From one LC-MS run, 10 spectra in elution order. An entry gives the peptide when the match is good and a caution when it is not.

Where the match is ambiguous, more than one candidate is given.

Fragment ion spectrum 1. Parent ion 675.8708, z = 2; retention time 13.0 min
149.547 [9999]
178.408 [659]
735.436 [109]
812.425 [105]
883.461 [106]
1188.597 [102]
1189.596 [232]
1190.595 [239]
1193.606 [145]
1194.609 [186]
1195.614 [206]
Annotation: y7 (812.425) | y8 (883.461) | b4 (735.436)
Ranking:
1) (+304.21)-YAPVPETNR | 0.90
Formula: C54[13C]7H96N14[15N]2O18
Calculated monoisotopic mass: 1349.7264 Da
Bonds covered: 3 of 8

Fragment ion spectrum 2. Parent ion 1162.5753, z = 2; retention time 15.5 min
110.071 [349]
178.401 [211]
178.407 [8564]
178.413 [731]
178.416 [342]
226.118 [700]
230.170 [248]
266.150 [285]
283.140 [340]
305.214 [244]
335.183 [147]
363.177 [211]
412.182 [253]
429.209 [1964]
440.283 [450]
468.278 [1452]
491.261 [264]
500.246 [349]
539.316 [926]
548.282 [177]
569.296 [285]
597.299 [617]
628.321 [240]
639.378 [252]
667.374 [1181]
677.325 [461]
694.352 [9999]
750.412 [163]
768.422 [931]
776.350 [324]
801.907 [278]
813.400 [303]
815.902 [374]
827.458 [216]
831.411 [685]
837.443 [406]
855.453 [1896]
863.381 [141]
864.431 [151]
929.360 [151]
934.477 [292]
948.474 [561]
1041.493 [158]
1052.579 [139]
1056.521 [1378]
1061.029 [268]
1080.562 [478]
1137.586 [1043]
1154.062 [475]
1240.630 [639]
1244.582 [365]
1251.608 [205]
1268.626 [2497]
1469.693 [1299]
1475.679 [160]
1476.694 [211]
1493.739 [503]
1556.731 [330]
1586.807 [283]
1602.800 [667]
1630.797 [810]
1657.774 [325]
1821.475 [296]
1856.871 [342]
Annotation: y4 (429.209) | y5 (500.246) | y6 (597.299) | y7 (694.352) | y8 (831.411) | y10 (1056.521) | y12 (1244.582) | y14 (1469.693) | y15 (1556.731) | y16 (1657.774) | y18 (1856.871) | b1 (468.278) | b2 (539.316) | b3 (667.374) | b4 (768.422) | b5 (855.453) | b7 (1080.562) | b8 (1137.586) | b9 (1268.626) | b11 (1493.739) | b12 (1630.797) | b12^2 (815.902) | b13^2 (864.431) | b15^2 (948.474) | b17^2 (1061.029) | y4-NH3 (412.182) | y7-NH3 (677.325) | b4-H2O (750.412) | b5-H2O (837.443) | b9-NH3 (1251.608) | a1 (440.283) | a3 (639.378) | a5 (827.458) | a9 (1240.630) | a12 (1602.800) | prec-NH3^2 (1154.062) | int. PQ (226.118) | int. PPA (266.150) | int. PQG (283.140) | int. PQH (363.177) | int. PPAPQ (491.261) | int. PPAPQG (548.282) | int. PQHPPA (628.321) | immonium H (110.071) | intact tag (305.214)
Ranking:
1) (+304.21)-YAQTSPQGMPQHPPAPQGQ | 0.99
Formula: C95[13C]7H155N27[15N]2O31S
Calculated monoisotopic mass: 2323.1340 Da
Bonds covered: 14 of 18

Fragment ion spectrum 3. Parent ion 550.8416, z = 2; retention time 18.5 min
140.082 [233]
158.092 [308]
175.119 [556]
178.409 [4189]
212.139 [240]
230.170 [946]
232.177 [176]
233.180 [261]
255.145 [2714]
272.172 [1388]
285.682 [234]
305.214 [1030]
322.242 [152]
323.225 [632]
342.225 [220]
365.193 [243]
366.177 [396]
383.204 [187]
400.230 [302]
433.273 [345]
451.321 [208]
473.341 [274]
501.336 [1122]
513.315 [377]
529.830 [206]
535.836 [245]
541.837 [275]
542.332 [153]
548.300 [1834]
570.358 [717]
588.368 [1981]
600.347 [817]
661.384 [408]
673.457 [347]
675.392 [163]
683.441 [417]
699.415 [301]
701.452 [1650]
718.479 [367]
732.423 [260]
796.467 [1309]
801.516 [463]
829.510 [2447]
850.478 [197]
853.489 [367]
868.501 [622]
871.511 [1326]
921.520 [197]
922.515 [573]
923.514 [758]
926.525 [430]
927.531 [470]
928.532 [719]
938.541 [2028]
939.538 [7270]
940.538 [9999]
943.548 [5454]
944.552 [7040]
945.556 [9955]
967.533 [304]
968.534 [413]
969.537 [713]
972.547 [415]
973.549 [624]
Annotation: y1 (175.119) | y2 (272.172) | y3 (400.230) | y4 (513.315) | y5 (600.347) | y6 (699.415) | b2 (501.336) | b3 (588.368) | b4 (701.452) | b5 (829.510) | y1-NH3 (158.092) | y2-NH3 (255.145) | y3-NH3 (383.204) | b3-H2O (570.358) | b4-H2O (683.441) | a2 (473.341) | a4 (673.457) | a5 (801.516) | prec-H2O^2 (541.837) | prec-NH3^2 (542.332) | intact tag (305.214)
Ranking:
1) (+304.21)-PVSLQPR | 0.99
Formula: C43[13C]7H86N12[15N]2O13
Calculated monoisotopic mass: 1099.6674 Da
Bonds covered: 6 of 6

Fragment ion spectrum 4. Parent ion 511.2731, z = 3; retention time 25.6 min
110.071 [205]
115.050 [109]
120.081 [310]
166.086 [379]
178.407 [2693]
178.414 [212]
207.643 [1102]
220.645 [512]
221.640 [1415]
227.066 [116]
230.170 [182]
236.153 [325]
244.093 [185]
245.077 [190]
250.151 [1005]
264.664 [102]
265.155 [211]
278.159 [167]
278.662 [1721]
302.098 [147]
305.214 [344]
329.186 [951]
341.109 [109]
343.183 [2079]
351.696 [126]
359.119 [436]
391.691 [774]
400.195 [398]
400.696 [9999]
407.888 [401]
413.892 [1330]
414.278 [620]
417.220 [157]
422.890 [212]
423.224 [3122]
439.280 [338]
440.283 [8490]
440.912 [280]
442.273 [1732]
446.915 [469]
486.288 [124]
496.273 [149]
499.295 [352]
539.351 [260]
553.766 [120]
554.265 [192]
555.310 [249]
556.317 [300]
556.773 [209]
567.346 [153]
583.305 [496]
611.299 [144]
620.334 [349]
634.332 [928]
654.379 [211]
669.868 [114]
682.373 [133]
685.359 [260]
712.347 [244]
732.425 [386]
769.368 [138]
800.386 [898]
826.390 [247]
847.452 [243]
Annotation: no assignments
Ranking: unassigned

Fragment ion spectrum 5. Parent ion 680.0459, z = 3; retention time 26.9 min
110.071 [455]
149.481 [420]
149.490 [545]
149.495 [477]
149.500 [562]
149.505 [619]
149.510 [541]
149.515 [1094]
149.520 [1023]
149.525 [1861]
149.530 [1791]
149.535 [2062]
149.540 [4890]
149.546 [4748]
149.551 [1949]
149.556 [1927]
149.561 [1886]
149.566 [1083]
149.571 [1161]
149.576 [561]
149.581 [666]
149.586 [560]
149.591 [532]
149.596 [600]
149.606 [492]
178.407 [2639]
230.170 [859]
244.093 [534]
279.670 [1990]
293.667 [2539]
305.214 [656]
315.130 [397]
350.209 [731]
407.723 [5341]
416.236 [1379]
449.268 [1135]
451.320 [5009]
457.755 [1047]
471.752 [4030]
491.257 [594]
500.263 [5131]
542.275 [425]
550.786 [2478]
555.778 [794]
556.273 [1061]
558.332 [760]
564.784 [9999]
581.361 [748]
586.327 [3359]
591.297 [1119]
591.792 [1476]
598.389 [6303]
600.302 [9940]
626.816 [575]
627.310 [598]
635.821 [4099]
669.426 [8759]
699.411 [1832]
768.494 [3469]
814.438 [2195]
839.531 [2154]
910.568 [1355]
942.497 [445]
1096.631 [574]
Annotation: y1 (451.320) | y2 (598.389) | y3 (669.426) | y4 (768.494) | y5 (839.531) | y6 (910.568) | y8 (1096.631) | b2 (449.268) | b3 (586.327) | b3^2 (293.667) | b4 (699.411) | b4^2 (350.209) | b5 (814.438) | b5^2 (407.723) | b6 (942.497) | b6^2 (471.752) | b7^2 (500.263) | b8^2 (564.784) | b9^2 (600.302) | b10^2 (635.821) | y2-NH3 (581.361) | b7-H2O^2 (491.257) | b8-H2O^2 (555.778) | b8-NH3^2 (556.273) | b9-H2O^2 (591.297) | b9-NH3^2 (591.792) | b10-H2O^2 (626.816) | b10-NH3^2 (627.310) | a3 (558.332) | int. DQ (244.093) | int. QGE (315.130) | immonium H (110.071) | intact tag (305.214)
Ranking:
1) (+304.21)-GSHLDQGEAAVAFK(+304.21) | 0.99
Formula: C78[13C]14H146N20[15N]4O27
Calculated monoisotopic mass: 2037.1140 Da
Bonds covered: 12 of 13

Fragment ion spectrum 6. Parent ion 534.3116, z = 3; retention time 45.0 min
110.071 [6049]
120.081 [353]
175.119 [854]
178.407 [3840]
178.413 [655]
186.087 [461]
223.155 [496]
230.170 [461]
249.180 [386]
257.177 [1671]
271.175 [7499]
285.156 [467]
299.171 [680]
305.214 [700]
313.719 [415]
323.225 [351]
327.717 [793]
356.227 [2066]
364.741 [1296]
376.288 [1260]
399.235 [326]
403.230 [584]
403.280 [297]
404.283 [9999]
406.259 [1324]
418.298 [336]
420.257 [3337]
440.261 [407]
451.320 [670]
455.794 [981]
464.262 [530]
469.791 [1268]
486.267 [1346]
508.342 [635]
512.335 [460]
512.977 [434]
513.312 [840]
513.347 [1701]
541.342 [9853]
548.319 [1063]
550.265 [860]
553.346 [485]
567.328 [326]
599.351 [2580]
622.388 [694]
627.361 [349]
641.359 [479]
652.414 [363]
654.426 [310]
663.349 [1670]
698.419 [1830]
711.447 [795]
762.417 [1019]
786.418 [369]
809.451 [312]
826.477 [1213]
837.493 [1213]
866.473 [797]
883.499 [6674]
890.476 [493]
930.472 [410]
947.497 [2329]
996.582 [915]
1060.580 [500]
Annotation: y1 (175.119) | y3 (403.230) | y4 (550.265) | y5 (663.349) | y6 (762.417) | y7 (890.476) | y8 (947.497) | y9 (1060.580) | b1 (404.283) | b2 (541.342) | b2^2 (271.175) | b3 (654.426) | b3^2 (327.717) | b4 (711.447) | b4^2 (356.227) | b5^2 (420.257) | b6^2 (469.791) | y4-CH4SO (486.267) | y5-CH4SO (599.351) | y6-CH4SO (698.419) | y7-CH4SO (826.477) | y8-CH4SO (883.499) | y8-NH3 (930.472) | y9-CH4SO (996.582) | a1 (376.288) | a2 (513.347) | prec-CH4SO^3 (512.977) | int. GQ (186.087) | int. GQV (285.156) | int. IGQ (299.171) | immonium H (110.071) | intact tag (305.214)
Ranking:
1) (+304.21)-VHIGQVIM(+15.99)S(+27.99)IR | 0.70
2) other | 0.30

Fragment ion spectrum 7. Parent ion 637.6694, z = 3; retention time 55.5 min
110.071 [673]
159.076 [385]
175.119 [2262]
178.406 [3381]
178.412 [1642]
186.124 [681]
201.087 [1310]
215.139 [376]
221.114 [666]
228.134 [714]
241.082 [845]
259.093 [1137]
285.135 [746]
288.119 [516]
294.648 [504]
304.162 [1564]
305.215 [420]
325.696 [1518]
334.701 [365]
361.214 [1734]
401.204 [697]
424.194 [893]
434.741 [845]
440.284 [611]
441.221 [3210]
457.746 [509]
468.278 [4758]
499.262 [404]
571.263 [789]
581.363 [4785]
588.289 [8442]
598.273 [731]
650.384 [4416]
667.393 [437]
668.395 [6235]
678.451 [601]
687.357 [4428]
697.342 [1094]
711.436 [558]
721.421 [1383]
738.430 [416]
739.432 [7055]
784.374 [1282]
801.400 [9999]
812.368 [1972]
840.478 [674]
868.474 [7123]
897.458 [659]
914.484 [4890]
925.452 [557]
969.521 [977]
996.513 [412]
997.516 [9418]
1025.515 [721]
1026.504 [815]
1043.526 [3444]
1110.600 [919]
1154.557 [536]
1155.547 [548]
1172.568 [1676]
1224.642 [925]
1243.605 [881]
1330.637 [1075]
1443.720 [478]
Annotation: y1 (175.119) | y2 (304.162) | y3 (441.221) | y3^2 (221.114) | y4 (588.289) | y4^2 (294.648) | y5 (687.357) | y6 (801.400) | y6^2 (401.204) | y7 (914.484) | y7^2 (457.746) | y8 (1043.526) | y9 (1172.568) | y10 (1243.605) | y11 (1330.637) | y12 (1443.720) | b1 (468.278) | b2 (581.363) | b3 (668.395) | b4 (739.432) | b5 (868.474) | b6 (997.516) | b7 (1110.600) | b8 (1224.642) | y3-NH3 (424.194) | y4-NH3 (571.263) | y6-NH3 (784.374) | y7-NH3 (897.458) | y8-H2O (1025.515) | y8-NH3 (1026.504) | y9-H2O (1154.557) | y9-NH3 (1155.547) | b3-H2O (650.384) | b4-H2O (721.421) | a1 (440.284) | a4 (711.436) | a5 (840.478) | a6 (969.521) | int. SA (159.076) | int. AE (201.087) | int. LN (228.134) | int. EE-H2O (241.082) | int. EE (259.093) | int. FH (285.135) | int. SAE (288.119) | immonium H (110.071) | intact tag (305.215)
Ranking:
1) (+304.21)-YLSAEELNVFHER | 0.99
Formula: C80[13C]7H132N20[15N]2O26
Calculated monoisotopic mass: 1909.9859 Da
Bonds covered: 12 of 12

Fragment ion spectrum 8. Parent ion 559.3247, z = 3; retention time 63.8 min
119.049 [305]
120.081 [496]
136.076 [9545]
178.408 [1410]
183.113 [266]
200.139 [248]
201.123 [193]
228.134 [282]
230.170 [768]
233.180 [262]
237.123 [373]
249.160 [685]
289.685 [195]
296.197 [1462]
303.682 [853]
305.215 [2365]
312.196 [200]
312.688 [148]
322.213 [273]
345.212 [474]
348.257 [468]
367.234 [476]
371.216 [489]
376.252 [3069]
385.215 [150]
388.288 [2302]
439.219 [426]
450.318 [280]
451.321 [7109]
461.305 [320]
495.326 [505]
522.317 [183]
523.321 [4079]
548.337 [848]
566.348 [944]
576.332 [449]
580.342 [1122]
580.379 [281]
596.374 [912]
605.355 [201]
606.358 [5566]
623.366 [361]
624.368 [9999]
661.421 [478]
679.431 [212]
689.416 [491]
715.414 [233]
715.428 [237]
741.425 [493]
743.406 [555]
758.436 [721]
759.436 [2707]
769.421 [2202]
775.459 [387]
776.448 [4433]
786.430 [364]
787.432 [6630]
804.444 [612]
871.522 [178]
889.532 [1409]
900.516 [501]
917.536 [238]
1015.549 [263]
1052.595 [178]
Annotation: y1 (451.321) | y2 (566.348) | y3 (679.431) | y4 (776.448) | y5 (889.532) | y6 (1052.595) | b1 (376.252) | b2 (523.321) | b3 (624.368) | b4 (787.432) | b5 (900.516) | y2-H2O (548.337) | y3-H2O (661.421) | y4-H2O (758.436) | y5-H2O (871.522) | b3-H2O (606.358) | b4-H2O (769.421) | a1 (348.257) | a2 (495.326) | a3 (596.374) | a4 (759.436) | int. IN(-17.03)LD (439.219) | immonium F (120.081) | immonium Y (136.076) | intact tag (305.215)
Ranking:
1) (+304.21)-AFTYIN(-17.03)LDK(+304.21) | 0.90
Formula: C67[13C]14H124N12[15N]4O21
Calculated monoisotopic mass: 1674.9478 Da
Bonds covered: 8 of 8

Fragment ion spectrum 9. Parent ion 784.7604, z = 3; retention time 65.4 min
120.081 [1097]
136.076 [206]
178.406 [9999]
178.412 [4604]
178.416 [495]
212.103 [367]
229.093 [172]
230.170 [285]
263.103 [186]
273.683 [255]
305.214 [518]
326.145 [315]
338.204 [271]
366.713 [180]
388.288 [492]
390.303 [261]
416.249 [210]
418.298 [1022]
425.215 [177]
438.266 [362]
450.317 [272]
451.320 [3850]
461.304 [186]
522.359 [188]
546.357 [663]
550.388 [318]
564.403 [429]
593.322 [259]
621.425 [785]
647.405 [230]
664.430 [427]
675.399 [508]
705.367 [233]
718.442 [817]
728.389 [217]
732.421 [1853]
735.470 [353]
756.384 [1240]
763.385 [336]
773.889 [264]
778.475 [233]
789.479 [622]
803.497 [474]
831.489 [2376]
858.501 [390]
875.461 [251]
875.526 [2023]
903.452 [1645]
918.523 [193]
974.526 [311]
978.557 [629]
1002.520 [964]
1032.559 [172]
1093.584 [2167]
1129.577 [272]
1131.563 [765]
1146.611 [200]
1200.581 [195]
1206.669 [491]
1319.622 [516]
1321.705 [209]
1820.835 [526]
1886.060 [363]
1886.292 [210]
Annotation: y1 (451.320) | y2 (564.403) | y3 (621.425) | y4 (718.442) | y5 (789.479) | y6 (918.523) | y7 (1032.559) | y8 (1146.611) | b1 (418.298) | b2 (546.357) | b3 (675.399) | b4 (732.421) | b5 (831.489) | b6 (978.557) | b7 (1093.584) | b8 (1206.669) | y8-NH3 (1129.577) | a1 (390.303) | a3 (647.405) | a5 (803.497) | immonium F (120.081) | intact tag (305.214)
Ranking:
1) (+304.21)-IQEGVFDINNEAN(-17.03)GIK(+304.21) | 0.30
2) (+304.21)-IQEGVFDINN(-17.03)EANGIK(+304.21) | 0.25
3) (+304.21)-IQEGVFDIN(-17.03)NEANGIK(+304.21) | 0.10
4) other | 0.35

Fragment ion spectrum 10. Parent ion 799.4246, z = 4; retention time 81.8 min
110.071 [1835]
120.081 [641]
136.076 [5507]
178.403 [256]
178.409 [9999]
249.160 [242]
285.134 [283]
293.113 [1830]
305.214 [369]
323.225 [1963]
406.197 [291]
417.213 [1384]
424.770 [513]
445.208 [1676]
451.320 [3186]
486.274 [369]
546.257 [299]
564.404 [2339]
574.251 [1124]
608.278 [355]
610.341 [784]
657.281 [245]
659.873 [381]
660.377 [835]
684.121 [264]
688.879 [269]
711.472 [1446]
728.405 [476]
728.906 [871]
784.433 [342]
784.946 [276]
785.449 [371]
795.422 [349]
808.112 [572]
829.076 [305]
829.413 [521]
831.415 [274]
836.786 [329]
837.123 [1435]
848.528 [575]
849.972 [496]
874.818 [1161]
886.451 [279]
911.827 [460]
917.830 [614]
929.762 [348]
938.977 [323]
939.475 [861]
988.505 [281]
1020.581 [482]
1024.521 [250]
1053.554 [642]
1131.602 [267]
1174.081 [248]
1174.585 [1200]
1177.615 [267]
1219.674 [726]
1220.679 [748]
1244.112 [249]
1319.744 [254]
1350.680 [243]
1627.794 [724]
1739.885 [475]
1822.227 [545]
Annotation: y1 (451.320) | y2 (564.404) | y3 (711.472) | y4 (848.528) | y4^2 (424.770) | y6 (1020.581) | y8 (1219.674) | y8^2 (610.341) | y9^2 (659.873) | y10^2 (728.405) | y11^2 (784.946) | b10 (1350.680) | b13 (1739.885) | b14^2 (938.977) | b15^2 (988.505) | b19^2 (1174.081) | y7-NH3 (1131.602) | int. LYE (406.197) | immonium H (110.071) | immonium F (120.081) | immonium Y (136.076) | intact tag (305.214) | y11^2 13C (785.449) | y8 13C (1220.679)
Ranking:
1) (+304.21)-QGLYELSASN(-17.03)FELHVAQGDHFIK(+304.21) | 0.15
2) (+304.21)-Q(-17.03)GLYELSASNFELHVAQGDHFIK(+304.21) | 0.15
3) other | 0.70

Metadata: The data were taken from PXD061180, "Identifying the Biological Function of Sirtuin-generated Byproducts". Sample species: Homo sapiens. Conditions of this sample: strain: HCT116; material: cell lysate; extract: soluble fraction after 48-58 °C heat gradient; multiplexed treatments: water control, O-acetyl-ADP-ribose, ADP-ribose, nicotinamide, NAD, AMP (1 mM each). The enzyme used for digestion was trypsin. The fragmentation method was HCD, and the measurements were made on Orbitrap Fusion Lumos.